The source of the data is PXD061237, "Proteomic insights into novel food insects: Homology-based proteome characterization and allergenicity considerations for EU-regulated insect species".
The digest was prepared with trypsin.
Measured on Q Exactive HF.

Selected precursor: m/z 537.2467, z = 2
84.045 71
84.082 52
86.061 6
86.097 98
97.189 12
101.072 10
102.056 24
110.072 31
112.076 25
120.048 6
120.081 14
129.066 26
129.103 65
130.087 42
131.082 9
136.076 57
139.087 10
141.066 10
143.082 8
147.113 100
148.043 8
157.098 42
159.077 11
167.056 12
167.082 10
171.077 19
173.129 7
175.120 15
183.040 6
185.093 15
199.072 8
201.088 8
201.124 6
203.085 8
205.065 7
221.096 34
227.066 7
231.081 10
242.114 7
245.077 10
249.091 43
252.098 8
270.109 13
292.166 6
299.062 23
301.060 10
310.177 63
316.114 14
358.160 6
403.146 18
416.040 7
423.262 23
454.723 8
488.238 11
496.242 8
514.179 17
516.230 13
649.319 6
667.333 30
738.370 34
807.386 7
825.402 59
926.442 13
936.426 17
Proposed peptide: M[Oxidation]TSAEDLYK (high, 99%)
Modified residues: oxidation on M1
Calculated monoisotopic mass: 1072.4747 Da
Share of listed intensity explained: 69%
Backbone bonds with an ion: 7 of 8
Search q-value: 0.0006
Observed mass: 1072.479 Da
Peptide ends: one end was not made by the enzyme
Assigned peaks:
84.045 71 imm E-H2O
84.082 52 imm K-NH3
86.061 6 ?
86.097 98 imm L/I
97.189 12 ?
101.072 10 ?
102.056 24 imm E
110.072 31 ?
112.076 25 ?
120.048 6 a1
120.081 14 ?
129.066 26 ?
129.103 65 y1-H2O
130.087 42 y1-NH3
131.082 9 internal SA-CO
136.076 57 imm Y
139.087 10 ?
141.066 10 internal SA-H2O
143.082 8 ?
147.113 100 y1
148.043 8 ?
157.098 42 ?
159.077 11 internal SA
167.056 12 ?
167.082 10 ?
171.077 19 ?
173.129 7 ?
175.120 15 ?
183.040 6 ?
185.093 15 b2-CH4SO
199.072 8 ?
201.088 8 internal AE
201.124 6 ?
203.085 8 ?
205.065 7 ?
221.096 34 a2
227.066 7 internal ED-H2O
231.081 10 b2-H2O
242.114 7 ?
245.077 10 internal ED
249.091 43 b2
252.098 8 ?
270.109 13 ?
292.166 6 y2-H2O
299.062 23 ?
301.060 10 ?
310.177 63 y2
316.114 14 internal AED
358.160 6 internal EDL
403.146 18 internal SAED
416.040 7 ?
423.262 23 y3
454.723 8 y8-H2O(2+)
488.238 11 ?
496.242 8 ?
514.179 17 ?
516.230 13 ?
649.319 6 y5-H2O
667.333 30 y5
738.370 34 y6
807.386 7 y7-H2O
825.402 59 y7
926.442 13 y8
936.426 17 ?